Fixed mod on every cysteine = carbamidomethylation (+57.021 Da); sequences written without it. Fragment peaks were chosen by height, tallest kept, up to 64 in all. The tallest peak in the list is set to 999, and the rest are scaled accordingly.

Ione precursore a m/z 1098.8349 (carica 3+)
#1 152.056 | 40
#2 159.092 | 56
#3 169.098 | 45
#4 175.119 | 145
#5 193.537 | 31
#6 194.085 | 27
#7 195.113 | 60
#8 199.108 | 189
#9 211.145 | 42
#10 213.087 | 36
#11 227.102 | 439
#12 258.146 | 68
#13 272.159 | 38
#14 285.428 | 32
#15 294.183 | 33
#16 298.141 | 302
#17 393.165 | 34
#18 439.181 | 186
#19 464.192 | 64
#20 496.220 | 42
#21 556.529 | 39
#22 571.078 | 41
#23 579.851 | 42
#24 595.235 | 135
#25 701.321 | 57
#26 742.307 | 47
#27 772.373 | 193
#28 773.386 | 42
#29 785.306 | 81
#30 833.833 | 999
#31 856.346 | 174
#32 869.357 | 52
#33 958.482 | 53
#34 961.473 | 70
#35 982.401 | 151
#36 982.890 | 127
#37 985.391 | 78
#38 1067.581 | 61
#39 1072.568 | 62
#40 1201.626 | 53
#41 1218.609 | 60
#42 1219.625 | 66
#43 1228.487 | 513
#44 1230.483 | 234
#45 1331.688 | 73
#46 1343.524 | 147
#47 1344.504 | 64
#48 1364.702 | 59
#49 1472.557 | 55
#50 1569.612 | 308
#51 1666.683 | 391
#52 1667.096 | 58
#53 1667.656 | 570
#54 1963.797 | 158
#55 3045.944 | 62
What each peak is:
* 175.119 = y1
* 464.192 = y3
* 595.235 = y4
* 742.307 = y5
* 856.346 = y6
* 985.391 = y7
* 1228.487 = y9
* 1343.524 = y10
* 1472.557 = y11
* 1569.612 = y12
* 785.306 = y12(2+)
* 1666.683 = y13
* 833.833 = y13(2+)
* 869.357 = y14(2+)
* 1963.797 = y16
* 982.401 = y16(2+)
* 258.146 = b3
* 772.373 = b9
* 958.482 = b10
* 1218.609 = b12
* 1331.688 = b13
* 169.098 = b2-18
* 195.113 = int. PP
* 199.108 = int. PE-28
* 211.145 = int. IP
* 227.102 = int. PE
* 272.159 = int. SAL
* 298.141 = int. PEA
* 439.181 = int. PPED
* 159.092 = imm W
Peptide: VSALASGADWLFIPEAPPEDGWENFMCER - very high, 99%
Elemental formula: C148H212N36O46S2 | Calculated monoisotopic mass: 3293.4798 Da | Explained intensity: 73% | Bonds covered: 17 of 28 | Order taken from the database: V1-A3, L4-D9, L11-F12, P14-E15, G21-W22, C27-E28

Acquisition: In terms of species, the sample is from Homo sapiens. The sample: strain: HEK-293; material: cells; method: Q Exactive shotgun LC-MS/MS. Fragmentation: HCD.